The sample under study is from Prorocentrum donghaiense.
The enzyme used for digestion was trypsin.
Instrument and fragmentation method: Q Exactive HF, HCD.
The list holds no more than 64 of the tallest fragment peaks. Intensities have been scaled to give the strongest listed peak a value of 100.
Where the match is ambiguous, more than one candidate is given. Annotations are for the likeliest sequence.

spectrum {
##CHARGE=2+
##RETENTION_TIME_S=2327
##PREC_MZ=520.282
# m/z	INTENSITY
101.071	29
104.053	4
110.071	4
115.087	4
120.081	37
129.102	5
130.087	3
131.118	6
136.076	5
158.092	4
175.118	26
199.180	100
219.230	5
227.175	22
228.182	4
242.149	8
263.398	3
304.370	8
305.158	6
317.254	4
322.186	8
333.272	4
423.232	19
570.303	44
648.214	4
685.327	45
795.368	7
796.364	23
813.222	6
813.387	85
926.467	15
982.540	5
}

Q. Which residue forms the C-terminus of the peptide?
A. That is arginine (R).

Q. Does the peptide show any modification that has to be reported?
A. No, there is none to report.

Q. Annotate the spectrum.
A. 175.118 = y(1), 322.186 = y(2), 423.232 = y(3), 570.303 = y(4), 685.327 = y(5), 813.387 = y(6), 926.467 = y(7), 227.175 = b(2), 158.092 = y(1)-NH3, 305.158 = y(2)-NH3, 795.368 = y(6)-H2O, 796.364 = y(6)-NH3, 199.180 = a(2), 242.149 = int(LQ), 101.071 = imm Q, 120.081 = imm F

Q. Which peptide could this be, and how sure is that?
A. ILQDFTFR
Match probability: 0.99
Lower-ranked matches: none

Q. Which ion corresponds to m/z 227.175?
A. m/z 227.175 is identified as b(2), representing the first 2 residues (IL), charge 1+.

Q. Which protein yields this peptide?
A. GED domain-containing protein (PCOR1329_LOCUS66099, A0ABN9WCK2, Prorocentrum cordatum), residues 105 to 112.